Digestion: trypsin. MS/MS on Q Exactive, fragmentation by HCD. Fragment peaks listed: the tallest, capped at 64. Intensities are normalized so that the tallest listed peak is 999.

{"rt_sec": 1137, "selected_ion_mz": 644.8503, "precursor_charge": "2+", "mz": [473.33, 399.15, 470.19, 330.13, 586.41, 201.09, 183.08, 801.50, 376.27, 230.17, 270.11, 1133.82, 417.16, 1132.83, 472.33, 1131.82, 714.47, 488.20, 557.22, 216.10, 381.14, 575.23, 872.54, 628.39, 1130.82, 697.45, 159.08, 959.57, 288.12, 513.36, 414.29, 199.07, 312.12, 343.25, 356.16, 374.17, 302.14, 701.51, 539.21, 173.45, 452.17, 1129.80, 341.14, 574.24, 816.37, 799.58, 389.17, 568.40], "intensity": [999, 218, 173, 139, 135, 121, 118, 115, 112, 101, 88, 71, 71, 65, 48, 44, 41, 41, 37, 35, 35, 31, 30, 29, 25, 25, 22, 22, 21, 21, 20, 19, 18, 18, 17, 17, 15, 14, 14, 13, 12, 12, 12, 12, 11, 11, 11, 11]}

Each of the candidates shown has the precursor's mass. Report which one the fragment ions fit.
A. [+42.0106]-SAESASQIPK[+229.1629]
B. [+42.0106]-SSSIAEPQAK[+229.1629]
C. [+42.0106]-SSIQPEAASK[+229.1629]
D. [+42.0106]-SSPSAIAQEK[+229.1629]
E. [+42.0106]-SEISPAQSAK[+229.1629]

A
Matched b and y ions stand at 13 for A, 1 for B, 1 for C, 1 for D and 1 for E.

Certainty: 99%
Assigned peaks: 159.08 [internal SA] | 183.08 [b2-H2O+] | 201.09 [b2+] | 216.10 [internal SQ] | 230.17 [intact tag] | 270.11 [internal AES-H2O] | 288.12 [internal AES] | 302.14 [a3+] | 312.12 [b3-H2O+] | 330.13 [b3+] | 374.17 [internal SASQ] | 376.27 [y1+] | 389.17 [a4+] | 399.15 [b4-H2O+] | 417.16 [b4+] | 470.19 [b5-H2O+] | 473.33 [y2+] | 488.20 [b5+] | 557.22 [b6-H2O+] | 568.40 [y3-H2O+] | 575.23 [b6+] | 586.41 [y3+] | 697.45 [y4-NH3+] | 714.47 [y4+] | 801.50 [y5+] | 816.37 [b8+] | 872.54 [y6+] | 959.57 [y7+]